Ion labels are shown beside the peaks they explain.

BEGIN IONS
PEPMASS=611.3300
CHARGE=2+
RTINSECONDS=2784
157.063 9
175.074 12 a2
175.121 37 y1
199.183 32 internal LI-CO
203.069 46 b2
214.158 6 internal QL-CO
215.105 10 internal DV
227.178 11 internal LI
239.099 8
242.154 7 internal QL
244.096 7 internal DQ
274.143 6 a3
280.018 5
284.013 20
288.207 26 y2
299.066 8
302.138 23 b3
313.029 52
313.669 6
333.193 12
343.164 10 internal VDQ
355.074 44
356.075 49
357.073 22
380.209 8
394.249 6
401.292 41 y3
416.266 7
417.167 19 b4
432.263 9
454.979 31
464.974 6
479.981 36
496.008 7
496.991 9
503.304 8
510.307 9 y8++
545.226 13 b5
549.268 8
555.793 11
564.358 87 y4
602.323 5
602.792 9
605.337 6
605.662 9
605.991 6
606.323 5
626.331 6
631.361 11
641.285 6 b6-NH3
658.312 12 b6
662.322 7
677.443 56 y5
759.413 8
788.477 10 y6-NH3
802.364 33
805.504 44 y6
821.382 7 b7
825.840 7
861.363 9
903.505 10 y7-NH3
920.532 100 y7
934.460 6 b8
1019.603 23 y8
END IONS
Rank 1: SDVDQLYLIR, probability 99%
PTMs: none; Formula: C54H88N14O18; Calculated monoisotopic mass: 1220.6401 Da; Precursor error: +4.4 ppm; Bonds covered: 8 of 9; Source protein: Cyclin-dependent kinase-like 1 (CDKL1, Q00532); Residues: 206-215; Organism: Homo sapiens; Stretches of unproven order: S1-D2

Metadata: Biological source: Homo sapiens. Protease used: trypsin. Fragmentation technique: HCD.